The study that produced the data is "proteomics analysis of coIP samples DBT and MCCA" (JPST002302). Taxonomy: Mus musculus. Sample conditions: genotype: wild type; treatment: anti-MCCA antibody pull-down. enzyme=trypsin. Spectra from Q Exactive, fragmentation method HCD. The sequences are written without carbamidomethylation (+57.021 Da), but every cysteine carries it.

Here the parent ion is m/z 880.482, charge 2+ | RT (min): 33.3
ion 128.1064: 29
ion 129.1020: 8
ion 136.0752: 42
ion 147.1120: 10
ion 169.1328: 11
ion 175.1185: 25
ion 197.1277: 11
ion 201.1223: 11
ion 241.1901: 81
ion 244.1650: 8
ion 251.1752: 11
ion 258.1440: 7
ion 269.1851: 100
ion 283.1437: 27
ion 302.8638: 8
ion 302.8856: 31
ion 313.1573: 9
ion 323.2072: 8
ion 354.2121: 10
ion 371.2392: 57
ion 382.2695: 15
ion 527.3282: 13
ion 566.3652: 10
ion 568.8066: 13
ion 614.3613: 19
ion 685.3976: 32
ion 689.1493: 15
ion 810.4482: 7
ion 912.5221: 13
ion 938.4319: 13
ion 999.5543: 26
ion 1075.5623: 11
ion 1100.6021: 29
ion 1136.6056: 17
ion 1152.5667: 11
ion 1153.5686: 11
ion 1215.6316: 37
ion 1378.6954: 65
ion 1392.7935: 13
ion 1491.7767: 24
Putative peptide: [Acetyl]-LLIYDTSNLASGVPVR (prob. 0.75); or none of these (prob. 0.25)
What each peak is:
ion	m/z
y1 +R	175.12
y3 +PV	371.24
y5 +GV	527.33
y6 +S	614.36
y7 +A	685.40
y9 +NL	912.52
y10 +S	999.55
y11 +T	1100.60
y12 +D	1215.63
y13 +Y	1378.70
y14 +I	1491.78
b2 +[Acetyl]-LL	269.19
b3 +I	382.27
b9	1075.56
y3-NH3	354.21
b2-H2O	251.18
a1	128.11
a2	241.19
internal VP-CO	169.13
internal VP	197.13
immonium Y	136.08